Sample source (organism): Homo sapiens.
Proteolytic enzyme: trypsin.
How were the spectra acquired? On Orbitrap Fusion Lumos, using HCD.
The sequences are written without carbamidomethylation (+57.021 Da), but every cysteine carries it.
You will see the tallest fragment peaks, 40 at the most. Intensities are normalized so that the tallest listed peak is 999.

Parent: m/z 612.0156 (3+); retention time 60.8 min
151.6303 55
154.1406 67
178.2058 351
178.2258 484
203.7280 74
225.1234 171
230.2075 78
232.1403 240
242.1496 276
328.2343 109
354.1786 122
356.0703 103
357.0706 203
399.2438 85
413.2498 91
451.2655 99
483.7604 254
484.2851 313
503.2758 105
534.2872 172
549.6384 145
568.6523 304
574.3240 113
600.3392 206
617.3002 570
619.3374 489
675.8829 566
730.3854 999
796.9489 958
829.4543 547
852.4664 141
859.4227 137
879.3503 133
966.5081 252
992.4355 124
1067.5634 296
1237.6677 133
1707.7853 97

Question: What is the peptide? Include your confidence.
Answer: LQK[GG]LGITHVLNAAEGR (confidence 99%)

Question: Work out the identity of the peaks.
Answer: {"730.3854": "y7", "796.9489": "y14^2", "617.3002": "y6", "675.8829": "y13^2", "829.4543": "y8", "619.3374": "y12^2", "484.2851": "b3", "1067.5634": "y10", "242.1496": "b2", "483.7604": "y9^2", "966.5081": "y9", "232.1403": "y2", "534.2872": "y10^2", "225.1234": "b2-NH3", "852.4664": "y15-NH3^2", "1237.6677": "y12", "574.3240": "y15^3", "451.2655": "internal ITHV", "413.2498": "internal K[GG]LG"}